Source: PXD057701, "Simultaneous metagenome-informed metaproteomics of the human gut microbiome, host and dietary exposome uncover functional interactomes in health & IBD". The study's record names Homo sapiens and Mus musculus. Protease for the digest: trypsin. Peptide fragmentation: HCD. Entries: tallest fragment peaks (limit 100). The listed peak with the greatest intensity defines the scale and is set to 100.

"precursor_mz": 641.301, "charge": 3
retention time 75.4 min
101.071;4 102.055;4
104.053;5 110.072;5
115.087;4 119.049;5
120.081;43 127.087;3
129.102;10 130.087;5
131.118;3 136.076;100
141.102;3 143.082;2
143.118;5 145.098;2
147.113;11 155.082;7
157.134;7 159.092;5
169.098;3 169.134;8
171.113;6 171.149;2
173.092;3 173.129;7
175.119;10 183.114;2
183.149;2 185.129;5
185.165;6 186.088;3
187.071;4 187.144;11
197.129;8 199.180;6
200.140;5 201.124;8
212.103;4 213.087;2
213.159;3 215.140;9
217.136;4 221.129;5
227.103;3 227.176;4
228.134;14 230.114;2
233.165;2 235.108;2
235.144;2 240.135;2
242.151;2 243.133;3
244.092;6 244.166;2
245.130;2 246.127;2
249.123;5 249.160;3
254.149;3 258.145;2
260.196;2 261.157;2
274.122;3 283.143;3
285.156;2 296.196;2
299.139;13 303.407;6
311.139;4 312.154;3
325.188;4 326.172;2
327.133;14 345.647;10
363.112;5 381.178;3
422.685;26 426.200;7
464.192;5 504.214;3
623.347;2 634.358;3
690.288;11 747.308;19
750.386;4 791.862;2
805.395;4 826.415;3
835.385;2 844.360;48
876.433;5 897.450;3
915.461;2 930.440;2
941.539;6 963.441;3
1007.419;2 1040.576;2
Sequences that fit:
#1 YYVLGATFYPGPEC[+57.0215]ER	very strong, 99%
Chemical formula: C89H124N20O26S
Calculated monoisotopic mass: 1920.8716 Da
Matched intensity: 59%
Cleavages seen: 8 of 15
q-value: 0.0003
Taxon: Mus musculus
Stretches of unproven order: L4-F8, P12-E13, C14-E15
Fragment matches:
* 102.06 = immonium E
* 120.08 = immonium F
* 127.09 = internal PG-CO
* 136.08 = immonium Y
* 143.12 = internal LG-CO
* 145.10 = internal AT-CO
* 155.08 = internal PG
* 171.11 = internal LG
* 173.09 = internal AT
* 175.12 = y1
* 185.17 = internal VL-CO
* 212.10 = internal GAT-H2O
* 213.16 = internal VL
* 221.13 = internal TF-CO
* 227.10 = internal PE
* 230.11 = internal GAT
* 242.15 = internal LGA
* 249.12 = internal TF
* 283.14 = internal FY-CO
* 299.14 = a2
* 311.14 = internal FY
* 327.13 = b2
* 345.65 = y5(2+)
* 381.18 = internal PGPE
* 422.69 = y7(2+)
* 426.20 = b3
* 464.19 = y3
* 504.21 = y8(2+)
* 690.29 = y5
* 747.31 = y6
* 750.39 = b7-H2O
* 844.36 = y7
* 897.45 = b8-H2O
* 915.46 = b8
* 1007.42 = y8